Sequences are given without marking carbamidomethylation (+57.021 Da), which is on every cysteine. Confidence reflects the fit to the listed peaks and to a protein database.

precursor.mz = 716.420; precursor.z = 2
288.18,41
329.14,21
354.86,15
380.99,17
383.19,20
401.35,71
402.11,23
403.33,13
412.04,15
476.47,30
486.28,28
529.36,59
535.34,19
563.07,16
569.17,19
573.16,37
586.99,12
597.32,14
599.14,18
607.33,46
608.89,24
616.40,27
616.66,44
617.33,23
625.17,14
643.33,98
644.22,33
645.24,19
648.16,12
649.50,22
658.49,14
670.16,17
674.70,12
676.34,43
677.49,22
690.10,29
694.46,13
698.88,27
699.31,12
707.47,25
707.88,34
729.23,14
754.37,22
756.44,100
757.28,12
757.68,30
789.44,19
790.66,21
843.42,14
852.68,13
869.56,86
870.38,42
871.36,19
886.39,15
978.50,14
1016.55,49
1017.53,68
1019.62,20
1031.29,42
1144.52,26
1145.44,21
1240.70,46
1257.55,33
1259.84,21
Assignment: VTSQFILNQLLR
P(correct): 99%
PTMs: none; Backbone bonds with an ion: 10 of 11; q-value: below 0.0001; Residues the ladder does not order: V1-T2
Explained peaks: y2 +LR (288.18) | y3 +L (401.35) | y4 +Q (529.36) | y5 +N (643.33) | y6 +L (756.44) | y7 +I (869.56) | y8 +F (1016.55) | y9²⁺ +Q (573.16) | y10²⁺ +S (616.66) | b6 (676.34) | b7 +L (789.44) | b11 (1257.55) | y3-H2O (383.19) | b8-NH3 (886.39) | b11-NH3 (1240.70) | a5 (535.34) | b10 or y9 (1144.52) | parent-H2O²⁺ (707.47) | y5 iso1 (644.22) | b6 iso1 (677.49) | y6 iso1 (757.28) | y7 iso1 (870.38)

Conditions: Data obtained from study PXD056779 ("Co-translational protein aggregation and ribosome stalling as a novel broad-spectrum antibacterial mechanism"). In terms of species, the sample is from Escherichia coli. Sample conditions: material: cells. The enzyme used for digestion was trypsin. Instrument for these spectra: LTQ Orbitrap Elite. Fragment masses are of low resolution, good to about 0.5 m/z.